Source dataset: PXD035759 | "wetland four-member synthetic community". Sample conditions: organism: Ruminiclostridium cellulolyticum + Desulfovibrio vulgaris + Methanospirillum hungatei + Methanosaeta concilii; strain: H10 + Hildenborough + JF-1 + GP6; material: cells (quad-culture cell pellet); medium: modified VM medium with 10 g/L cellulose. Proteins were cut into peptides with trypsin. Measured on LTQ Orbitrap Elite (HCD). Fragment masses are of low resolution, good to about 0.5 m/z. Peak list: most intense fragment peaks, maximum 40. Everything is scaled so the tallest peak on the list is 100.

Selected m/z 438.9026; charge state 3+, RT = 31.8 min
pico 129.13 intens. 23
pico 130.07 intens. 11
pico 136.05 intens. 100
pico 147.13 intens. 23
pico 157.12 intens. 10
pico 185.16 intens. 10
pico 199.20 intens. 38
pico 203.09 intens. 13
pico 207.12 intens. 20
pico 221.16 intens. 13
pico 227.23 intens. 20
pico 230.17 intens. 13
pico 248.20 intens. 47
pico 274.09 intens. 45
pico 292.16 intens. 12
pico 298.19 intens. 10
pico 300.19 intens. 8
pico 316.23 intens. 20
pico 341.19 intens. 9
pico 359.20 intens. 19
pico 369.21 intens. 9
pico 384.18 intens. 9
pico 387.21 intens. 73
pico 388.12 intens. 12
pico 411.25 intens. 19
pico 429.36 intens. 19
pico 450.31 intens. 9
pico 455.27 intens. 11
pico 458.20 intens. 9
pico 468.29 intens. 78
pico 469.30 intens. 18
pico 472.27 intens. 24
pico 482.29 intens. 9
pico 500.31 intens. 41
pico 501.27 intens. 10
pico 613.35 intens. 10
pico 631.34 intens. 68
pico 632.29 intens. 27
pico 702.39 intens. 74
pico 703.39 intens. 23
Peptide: IISDAIAYGYTK (99%)
Elemental formula: C61H95N13O19
Mass error: -0.6 ppm
Backbone bonds with an ion: 9 of 11
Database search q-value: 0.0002
Organism: Ruminiclostridium cellulolyticum
Order taken from the database: S3-D4
Ions assigned: y1-H2O at 129.13 | imm(Y) at 136.05 | y1 at 147.13 | a2 at 199.20 | b2 at 227.23 | y2-H2O at 230.17 | y2 at 248.20 | b6-H2O^2+ at 298.19 | y5^2+ at 316.23 | y3 at 411.25 | b4 at 429.36 | y4-H2O at 450.31 | y4 at 468.29 | y4 isotope at 469.30 | a5 at 472.27 | b5-H2O at 482.29 | b5 at 500.31 | b6 at 613.35 | y5 at 631.34 | y5 isotope at 632.29 | y6 at 702.39 | y6 isotope at 703.39